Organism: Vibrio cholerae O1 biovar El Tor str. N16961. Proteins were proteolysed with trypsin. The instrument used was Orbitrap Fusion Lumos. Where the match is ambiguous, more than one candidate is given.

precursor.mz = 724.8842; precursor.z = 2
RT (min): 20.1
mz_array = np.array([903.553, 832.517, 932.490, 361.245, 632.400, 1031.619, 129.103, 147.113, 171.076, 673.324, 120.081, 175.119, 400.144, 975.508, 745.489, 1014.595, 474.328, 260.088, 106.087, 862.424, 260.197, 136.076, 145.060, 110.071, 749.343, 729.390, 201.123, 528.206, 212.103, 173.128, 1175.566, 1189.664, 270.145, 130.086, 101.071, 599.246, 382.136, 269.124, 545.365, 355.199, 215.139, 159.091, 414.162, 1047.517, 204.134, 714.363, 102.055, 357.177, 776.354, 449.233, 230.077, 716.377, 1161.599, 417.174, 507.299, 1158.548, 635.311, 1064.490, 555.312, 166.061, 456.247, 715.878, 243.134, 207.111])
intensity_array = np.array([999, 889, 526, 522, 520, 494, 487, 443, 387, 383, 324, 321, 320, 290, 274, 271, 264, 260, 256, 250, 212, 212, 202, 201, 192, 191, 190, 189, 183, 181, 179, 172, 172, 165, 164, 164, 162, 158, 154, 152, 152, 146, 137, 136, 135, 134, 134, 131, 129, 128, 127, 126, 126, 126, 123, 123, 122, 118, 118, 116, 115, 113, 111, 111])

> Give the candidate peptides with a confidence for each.
SGDGTQASISALTLK - 99%

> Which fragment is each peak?
903.553 y(9), 832.517 y(8), 361.245 y(3), 632.400 y(6), 1031.619 y(10), 129.103 y(1)-H2O, 147.113 y(1), 400.144 b(5)-H2O, 745.489 y(7), 1014.595 y(10)-NH3, 474.328 y(4), 260.088 b(3), 260.197 y(2), 145.060 b(2), 201.123 internal-SI, 528.206 b(6)-H2O, 173.128 internal-SI-CO, 130.086 y(1)-NH3, 101.071 immonium Q, 599.246 b(7)-H2O, 545.365 y(5), 215.139 internal-LT, 230.077 internal-GDG, 716.377 precursor-NH3++, 507.299 y(10)-H2O++, 715.878 precursor-H2O++

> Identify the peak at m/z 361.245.
m/z 361.245 is y(3): the last 3 residues (TLK), charge 1+.

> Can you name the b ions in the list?
b2 and b3.